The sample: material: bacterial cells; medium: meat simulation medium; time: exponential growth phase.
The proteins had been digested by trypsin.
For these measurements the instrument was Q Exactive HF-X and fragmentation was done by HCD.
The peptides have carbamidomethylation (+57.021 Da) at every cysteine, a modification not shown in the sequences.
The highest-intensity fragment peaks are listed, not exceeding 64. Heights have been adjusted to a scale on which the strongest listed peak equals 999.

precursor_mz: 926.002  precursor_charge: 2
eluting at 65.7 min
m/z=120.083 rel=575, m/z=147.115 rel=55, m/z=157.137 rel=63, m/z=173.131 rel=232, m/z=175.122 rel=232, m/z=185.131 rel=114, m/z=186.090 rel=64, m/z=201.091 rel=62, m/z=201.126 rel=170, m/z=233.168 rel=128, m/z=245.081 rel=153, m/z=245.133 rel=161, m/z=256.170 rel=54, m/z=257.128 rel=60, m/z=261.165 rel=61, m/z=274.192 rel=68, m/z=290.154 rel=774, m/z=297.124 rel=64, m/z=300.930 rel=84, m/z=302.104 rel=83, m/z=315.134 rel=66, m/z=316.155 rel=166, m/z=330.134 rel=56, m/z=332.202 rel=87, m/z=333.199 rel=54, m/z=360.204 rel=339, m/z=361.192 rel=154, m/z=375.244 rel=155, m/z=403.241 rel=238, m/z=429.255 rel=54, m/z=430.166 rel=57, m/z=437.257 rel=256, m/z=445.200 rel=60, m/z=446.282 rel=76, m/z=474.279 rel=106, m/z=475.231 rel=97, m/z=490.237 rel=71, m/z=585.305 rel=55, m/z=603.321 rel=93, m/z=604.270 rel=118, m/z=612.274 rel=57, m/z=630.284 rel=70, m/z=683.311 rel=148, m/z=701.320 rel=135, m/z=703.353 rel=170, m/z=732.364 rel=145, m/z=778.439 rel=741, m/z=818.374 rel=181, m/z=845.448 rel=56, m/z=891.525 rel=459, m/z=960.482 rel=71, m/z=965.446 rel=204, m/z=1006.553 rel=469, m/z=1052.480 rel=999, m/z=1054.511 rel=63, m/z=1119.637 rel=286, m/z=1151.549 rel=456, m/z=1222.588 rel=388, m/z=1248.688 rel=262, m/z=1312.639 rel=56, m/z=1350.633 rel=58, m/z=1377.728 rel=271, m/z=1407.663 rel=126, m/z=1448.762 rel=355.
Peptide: AAFIAEELDLPMIYVR
Conf.: 99%
Alternatives: nothing close
Molecular formula: C86H135N19O24S
Cleavages seen: 11 of 15
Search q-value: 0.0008
Protein match: Orotate phosphoribosyltransferase (pyrE, A0A1D2LXV8)
Ions assigned: 120.083 [imm. F] | 157.137 [internal IA-CO] | 175.122 [y1] | 185.131 [internal IA] | 201.091 [internal AE] | 233.168 [internal FI-CO] | 261.165 [internal FI] | 274.192 [y2] | 290.154 [b3] | 330.134 [internal AEE] | 332.202 [internal AFI] | 375.244 [a4] | 403.241 [b4] | 437.257 [y3] | 446.282 [a5] | 474.279 [b5] | 603.321 [b6] | 732.364 [b7] | 778.439 [y6] | 845.448 [b8] | 891.525 [y7] | 960.482 [b9] | 1006.553 [y8] | 1119.637 [y9] | 1248.688 [y10] | 1377.728 [y11] | 1448.762 [y12]